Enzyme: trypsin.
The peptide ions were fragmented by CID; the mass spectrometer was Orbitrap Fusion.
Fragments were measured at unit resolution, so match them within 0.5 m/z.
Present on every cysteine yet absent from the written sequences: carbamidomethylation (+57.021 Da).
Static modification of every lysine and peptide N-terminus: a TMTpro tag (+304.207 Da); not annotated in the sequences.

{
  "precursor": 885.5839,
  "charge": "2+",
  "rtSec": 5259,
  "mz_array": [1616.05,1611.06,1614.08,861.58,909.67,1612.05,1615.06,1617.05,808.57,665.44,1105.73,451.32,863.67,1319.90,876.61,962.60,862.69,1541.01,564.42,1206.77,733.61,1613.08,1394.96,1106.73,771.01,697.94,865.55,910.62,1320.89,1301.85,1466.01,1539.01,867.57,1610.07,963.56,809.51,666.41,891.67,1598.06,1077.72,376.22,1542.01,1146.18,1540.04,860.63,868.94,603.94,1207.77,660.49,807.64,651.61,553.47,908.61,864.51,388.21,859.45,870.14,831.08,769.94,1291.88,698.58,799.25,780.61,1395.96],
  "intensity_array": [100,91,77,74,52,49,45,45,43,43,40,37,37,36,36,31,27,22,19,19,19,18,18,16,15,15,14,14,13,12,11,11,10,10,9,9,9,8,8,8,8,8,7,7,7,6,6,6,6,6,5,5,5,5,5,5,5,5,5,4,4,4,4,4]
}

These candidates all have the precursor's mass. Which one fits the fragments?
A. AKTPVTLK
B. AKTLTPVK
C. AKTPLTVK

A = AKTPVTLK.

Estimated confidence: confident, 99%
What each peak is: y1 at 451.32, y2 at 564.42, y3 at 665.44, y5 at 861.58, y6 at 962.60, y7 at 1394.96, y7^2 at 697.94, b1 at 376.22, b2 at 808.57, b3 at 909.67, b5 at 1105.73, b5^2 at 553.47, b6 at 1206.77, b6^2 at 603.94, b7 at 1319.90, b7^2 at 660.49, b3-H2O at 891.67, b7-H2O at 1301.85, a2 at 780.61, a5 at 1077.72, a7 at 1291.88, precursor-H2O^2 at 876.61, y3 13C at 666.41, b2 13C at 809.51, y5 13C at 862.69, b3 13C at 910.62, y6 13C at 963.56, b5 13C at 1106.73, b6 13C at 1207.77, b7 13C at 1320.89, y7 13C at 1395.96